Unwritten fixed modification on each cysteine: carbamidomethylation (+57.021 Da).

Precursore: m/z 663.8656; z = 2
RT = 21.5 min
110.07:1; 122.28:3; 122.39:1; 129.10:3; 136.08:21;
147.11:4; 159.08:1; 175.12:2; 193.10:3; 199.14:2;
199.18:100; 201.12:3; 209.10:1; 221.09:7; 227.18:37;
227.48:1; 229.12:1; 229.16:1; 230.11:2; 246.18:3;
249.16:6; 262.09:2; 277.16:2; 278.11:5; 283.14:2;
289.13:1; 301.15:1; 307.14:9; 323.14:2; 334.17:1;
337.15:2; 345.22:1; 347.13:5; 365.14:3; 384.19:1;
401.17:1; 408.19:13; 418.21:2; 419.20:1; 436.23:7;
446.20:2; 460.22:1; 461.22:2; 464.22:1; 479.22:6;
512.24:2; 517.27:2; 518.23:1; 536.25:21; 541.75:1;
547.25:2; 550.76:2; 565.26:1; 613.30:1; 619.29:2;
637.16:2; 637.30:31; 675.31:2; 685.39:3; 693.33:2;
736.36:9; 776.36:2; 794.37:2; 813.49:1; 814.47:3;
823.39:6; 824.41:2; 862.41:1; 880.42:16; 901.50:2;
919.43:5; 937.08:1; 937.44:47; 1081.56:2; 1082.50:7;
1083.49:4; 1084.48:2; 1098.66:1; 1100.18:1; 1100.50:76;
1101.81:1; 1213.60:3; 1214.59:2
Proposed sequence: VEGDLKGPGIDVK [fairly confident]
Mods: none
Elemental formula: C58H99N15O20
Calculated monoisotopic mass: 1325.7191 Da
Explained intensity: 4%
Bond coverage: 6 of 12
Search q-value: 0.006
Precursor neutral mass: 1325.717 Da
Residues whose order the peaks leave open: V1-E2, G3-D4, G7-D11
Ions assigned: 147.11 (y1 +K), 246.18 (y2 +V), 685.39 (y7), 813.49 (y8 +K), 229.12 (b2 +VE), 401.17 (b4 +GD), 1081.56 (b11), 129.10 (y1-H2O), 229.16 (y2-NH3), 201.12 (a2)

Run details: The specimen is from Bos taurus. Conditions of this sample: strain: Holstein; material: rumen epithelium. Proteins were digested with trypsin. Instrument = Q Exactive HF; fragmentation = HCD.